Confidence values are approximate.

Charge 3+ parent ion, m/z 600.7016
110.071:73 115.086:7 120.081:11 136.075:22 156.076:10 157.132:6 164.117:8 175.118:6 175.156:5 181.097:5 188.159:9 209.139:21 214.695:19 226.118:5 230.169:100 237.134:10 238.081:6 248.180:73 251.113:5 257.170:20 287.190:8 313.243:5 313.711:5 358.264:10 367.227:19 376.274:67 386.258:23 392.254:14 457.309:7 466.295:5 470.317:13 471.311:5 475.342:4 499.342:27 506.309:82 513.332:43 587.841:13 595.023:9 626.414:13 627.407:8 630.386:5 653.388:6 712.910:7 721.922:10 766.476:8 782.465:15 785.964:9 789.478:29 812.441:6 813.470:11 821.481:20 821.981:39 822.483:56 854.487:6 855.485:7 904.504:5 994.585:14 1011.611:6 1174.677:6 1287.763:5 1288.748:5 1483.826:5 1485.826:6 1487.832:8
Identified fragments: 376.274 -> y1 | 513.332 -> y2 | 257.170 -> y2^2 | 626.414 -> y3 | 313.711 -> y3^2 | 789.478 -> y4 | 904.504 -> y5 | 287.190 -> b1 | 386.258 -> b2 | 499.342 -> b3 | 392.254 -> b5^2 | 1011.611 -> b7 | 506.309 -> b7^2 | 1174.677 -> b8 | 587.841 -> b8^2 | 1287.763 -> b9 | 712.910 -> b10^2 | 766.476 -> b5-17 | 994.585 -> b7-17 | 358.264 -> a2 | 595.023 -> precursor-17^3 | 110.071 -> H immonium | 136.075 -> Y immonium | 230.169 -> cleaved tag
Proposed sequence: [+229.1629]-GVIQRLDYLHK[+229.1629]
Conf.: 99%
Modified residues: a TMT 6/10/11-plex tag on the N-terminus and a TMT 6/10/11-plex tag on K11; Explained intensity: 56%; Backbone bonds with an ion: 9 of 10; Precursor neutral mass: 1799.083 Da; Stretches of unproven order: Q4-R5

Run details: Digestion enzyme: trypsin.